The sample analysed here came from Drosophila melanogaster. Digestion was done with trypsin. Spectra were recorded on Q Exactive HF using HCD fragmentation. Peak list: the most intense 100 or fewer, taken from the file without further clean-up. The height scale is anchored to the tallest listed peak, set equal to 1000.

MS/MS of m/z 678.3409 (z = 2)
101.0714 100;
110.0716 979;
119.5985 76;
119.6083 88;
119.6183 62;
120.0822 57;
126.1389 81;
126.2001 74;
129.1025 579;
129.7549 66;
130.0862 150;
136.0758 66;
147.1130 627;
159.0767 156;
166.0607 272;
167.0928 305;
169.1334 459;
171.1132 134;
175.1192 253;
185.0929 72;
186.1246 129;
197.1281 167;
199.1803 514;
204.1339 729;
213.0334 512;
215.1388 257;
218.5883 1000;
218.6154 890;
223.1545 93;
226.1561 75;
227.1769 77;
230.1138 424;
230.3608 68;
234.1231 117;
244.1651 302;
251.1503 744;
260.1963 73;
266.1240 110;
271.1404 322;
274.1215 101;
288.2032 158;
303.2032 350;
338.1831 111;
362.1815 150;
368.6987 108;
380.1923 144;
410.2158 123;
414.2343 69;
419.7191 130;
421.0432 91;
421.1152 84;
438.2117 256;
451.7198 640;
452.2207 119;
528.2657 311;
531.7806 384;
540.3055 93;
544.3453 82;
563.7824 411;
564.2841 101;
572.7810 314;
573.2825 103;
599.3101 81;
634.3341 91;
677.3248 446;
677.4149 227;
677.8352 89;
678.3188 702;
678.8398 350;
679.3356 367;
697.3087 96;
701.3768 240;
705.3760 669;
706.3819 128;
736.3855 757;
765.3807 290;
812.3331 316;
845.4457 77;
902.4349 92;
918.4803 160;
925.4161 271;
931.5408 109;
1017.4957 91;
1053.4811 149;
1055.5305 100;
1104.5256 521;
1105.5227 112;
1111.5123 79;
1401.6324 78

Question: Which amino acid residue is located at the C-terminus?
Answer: The residue is lysine (K).

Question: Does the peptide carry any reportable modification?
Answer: No reportable modification.

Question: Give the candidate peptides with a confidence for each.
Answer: SAAAHMQDIQVGK - secure

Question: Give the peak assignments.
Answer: 101.0714 is imm Q | 110.0716 is imm H | 129.1025 is y1-H2O+ | 130.0862 is y1-NH3+ | 147.1130 is y1+ | 159.0767 is b2+ | 186.1246 is y2-H2O+ | 204.1339 is y2+ | 230.1138 is b3+ | 303.2032 is y3+ | 410.2158 is a5+ | 414.2343 is y4-NH3+ | 438.2117 is b5+ | 528.2657 is y9++ | 544.3453 is y5+ | 563.7824 is y10++ | 564.2841 is y10++ iso1 | 599.3101 is y11++ | 697.3087 is b7+ | 812.3331 is b8+ | 918.4803 is y8+ | 925.4161 is b9+ | 1053.4811 is b10+ | 1055.5305 is y9+

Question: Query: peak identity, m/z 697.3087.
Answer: The peak at m/z 697.3087 is assigned to b7+, which represents the first 7 residues (SAAAHMQ), charge 1+.

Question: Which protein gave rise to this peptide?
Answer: Long-chain-fatty-acid--CoA ligase heimdall (hll, Q9V3U0), residues 246 to 258.